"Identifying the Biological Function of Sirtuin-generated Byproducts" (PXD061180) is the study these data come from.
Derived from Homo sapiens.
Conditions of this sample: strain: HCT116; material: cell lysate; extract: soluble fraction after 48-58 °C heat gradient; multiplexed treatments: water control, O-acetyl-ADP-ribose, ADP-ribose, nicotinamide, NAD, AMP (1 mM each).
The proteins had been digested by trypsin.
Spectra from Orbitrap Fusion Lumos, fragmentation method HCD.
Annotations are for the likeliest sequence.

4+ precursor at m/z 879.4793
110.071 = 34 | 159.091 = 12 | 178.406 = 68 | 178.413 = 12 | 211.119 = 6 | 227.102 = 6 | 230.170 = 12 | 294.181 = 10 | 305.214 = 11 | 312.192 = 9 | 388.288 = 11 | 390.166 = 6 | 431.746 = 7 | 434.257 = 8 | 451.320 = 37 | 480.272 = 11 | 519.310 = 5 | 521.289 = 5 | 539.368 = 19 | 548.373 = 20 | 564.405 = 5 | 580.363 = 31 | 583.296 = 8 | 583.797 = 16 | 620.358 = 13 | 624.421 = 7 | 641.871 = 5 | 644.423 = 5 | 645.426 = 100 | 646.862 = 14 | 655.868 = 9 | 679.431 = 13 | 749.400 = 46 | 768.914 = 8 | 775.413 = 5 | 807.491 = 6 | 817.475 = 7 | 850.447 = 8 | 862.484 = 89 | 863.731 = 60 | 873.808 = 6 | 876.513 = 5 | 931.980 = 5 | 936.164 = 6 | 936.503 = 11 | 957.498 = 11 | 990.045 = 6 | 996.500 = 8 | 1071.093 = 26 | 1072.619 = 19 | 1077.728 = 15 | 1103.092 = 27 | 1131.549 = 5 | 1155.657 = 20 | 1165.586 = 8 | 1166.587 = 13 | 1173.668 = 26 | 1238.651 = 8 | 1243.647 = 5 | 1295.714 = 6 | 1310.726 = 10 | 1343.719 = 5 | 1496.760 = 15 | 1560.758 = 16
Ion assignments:
451.320 → y1
548.373 → y2
645.426 → y3
1077.728 → y4
539.368 → y4++
624.421 → y6++
990.045 → y11++
1103.092 → y13++
434.257 → b1
521.289 → b2
620.358 → b3
749.400 → b4
862.484 → b5
1072.619 → b7
1173.668 → b8
1310.726 → b9
655.868 → b9++
768.914 → b11++
850.447 → b12++
931.980 → b13++
996.500 → b14++
957.498 → b19+++
1071.093 → y13-CH4SO++
1155.657 → b8-H2O
646.862 → b9-H2O++
227.102 → int. PE
294.181 → int. PLT-H2O
312.192 → int. PLT
390.166 → int. PEY
110.071 → imm. H
305.214 → intact tag
Candidate peptides: {"(tmtpro)-ESVELPLTHPEYYEEM(ox)GIK(tmtpro)PPK(tmtpro)": "99%"}
Modified residues: a TMTpro tag on the N-terminus, oxidation on M16, a TMTpro tag on K19 and a TMTpro tag on K22
Calculated mass: 3513.8887 Da
Bonds covered: 17 of 21
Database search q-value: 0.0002
Source protein: 26S proteasome regulatory subunit 4 (PSMC1, P62191)
Location: 199-220
Measured neutral mass: 3513.888 Da
Order not fixed by the main ion series: P6-L7, P10-E11, E15-M16, G17-I18